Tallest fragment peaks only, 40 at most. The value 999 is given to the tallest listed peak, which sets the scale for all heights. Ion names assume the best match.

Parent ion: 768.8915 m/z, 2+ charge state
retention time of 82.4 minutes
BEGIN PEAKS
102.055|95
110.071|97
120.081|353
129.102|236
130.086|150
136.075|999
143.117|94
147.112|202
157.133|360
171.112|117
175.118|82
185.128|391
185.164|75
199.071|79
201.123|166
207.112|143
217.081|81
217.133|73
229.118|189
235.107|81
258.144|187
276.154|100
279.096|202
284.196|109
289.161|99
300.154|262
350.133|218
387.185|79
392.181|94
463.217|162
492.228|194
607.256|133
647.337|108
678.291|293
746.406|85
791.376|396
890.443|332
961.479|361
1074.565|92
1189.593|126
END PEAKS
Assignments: {"immonium Y": 136.08, "y7+": 791.38, "b2+": 185.13, "y9+": 961.48, "a2+": 157.13, "y8+": 890.44, "y6+": 678.29, "internal-DLA": 300.15, "y1-H2O+": 129.10, "internal-AYD": 350.13, "internal-YD": 279.10, "y1+": 147.11, "y4+": 492.23, "internal-DL": 229.12, "y2-H2O+": 258.14, "internal-DL-CO": 201.12, "b4+": 463.22, "y1-NH3+": 130.09, "internal-AY-CO": 207.11, "y5+": 607.26, "y11+": 1189.59, "internal-AV": 171.11, "internal-LAV": 284.20, "b6+": 647.34, "y2+": 276.15, "immonium E": 102.06, "internal-YDL": 392.18, "internal-AV-CO": 143.12, "y10+": 1074.57, "b7+": 746.41, "internal-SE": 217.08, "internal-AY": 235.11, "y3-H2O+": 387.19, "internal-SE-H2O": 199.07}
Best match: LAYDLAVIADSEEK, confident, 99%
Modified residues: none
Elemental formula: C68H109N15O25
Theoretical neutral mass: 1535.7719 Da
Bond coverage: 11 of 13
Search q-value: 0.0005

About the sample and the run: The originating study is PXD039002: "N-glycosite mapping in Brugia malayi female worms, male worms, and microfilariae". Sample organism: Brugia malayi. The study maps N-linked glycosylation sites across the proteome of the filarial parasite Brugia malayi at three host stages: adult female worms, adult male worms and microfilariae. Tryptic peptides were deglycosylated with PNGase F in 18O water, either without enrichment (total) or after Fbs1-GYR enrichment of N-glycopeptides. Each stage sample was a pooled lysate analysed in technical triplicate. The sample: material: microfilariae; time: microfilariae; treatment: PNGase F deglycosylation in 18O water; extract: total tryptic peptides (no enrichment). The protease here was trypsin. Mass spectrometer Q Exactive, fragmentation HCD.